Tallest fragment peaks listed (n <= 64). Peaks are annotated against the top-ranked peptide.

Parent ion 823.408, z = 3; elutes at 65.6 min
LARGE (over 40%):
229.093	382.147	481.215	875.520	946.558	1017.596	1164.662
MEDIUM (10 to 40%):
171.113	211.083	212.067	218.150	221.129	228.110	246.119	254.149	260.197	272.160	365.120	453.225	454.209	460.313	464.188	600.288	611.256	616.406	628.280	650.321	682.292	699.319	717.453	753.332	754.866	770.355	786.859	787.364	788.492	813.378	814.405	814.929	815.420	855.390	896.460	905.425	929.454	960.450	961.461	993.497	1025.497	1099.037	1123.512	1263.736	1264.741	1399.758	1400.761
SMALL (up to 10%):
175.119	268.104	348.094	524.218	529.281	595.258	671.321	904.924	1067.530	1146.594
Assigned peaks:
* 218.15 = y2
* 650.32 = y6
* 813.38 = y7
* 960.45 = y8
* 1123.51 = y9
* 786.86 = y14++
* 855.39 = y15++
* 904.92 = y16++
* 961.46 = y17++
* 1025.50 = y19++
* 1099.04 = y20++
* 171.11 = b2
* 272.16 = b3
* 754.87 = y14-CH4SO++
* 993.50 = y19-CH4SO++
* 254.15 = b3-H2O
* 529.28 = b6-H2O
* 929.45 = b18-H2O++
* 787.36 = y14++ 13C
* 905.43 = y16++ 13C
First choice: LGTFGALVHGPTGHYFYGM(ox)LDAK, probability 99%
Matched intensity: 20%
Protein: Peroxisomal membrane protein-related (Esi_0165_0039, D8LGB2)
Protein positions: 53-75
Taxon: Ectocarpus siliculosus
Stretches of unproven order: L1-G2, G5-A6, G10-H14, G18-D21, A22-K23

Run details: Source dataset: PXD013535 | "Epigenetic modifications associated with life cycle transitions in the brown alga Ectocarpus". Origin (species): Ectocarpus siliculosus. Sample details: strain: Ec32; material: histones from isolated nuclei; extract: acid-extracted histones, SDS-PAGE gel band, protease digest. Proteolysis was carried out with trypsin. These are HCD spectra acquired on Q Exactive HF-X.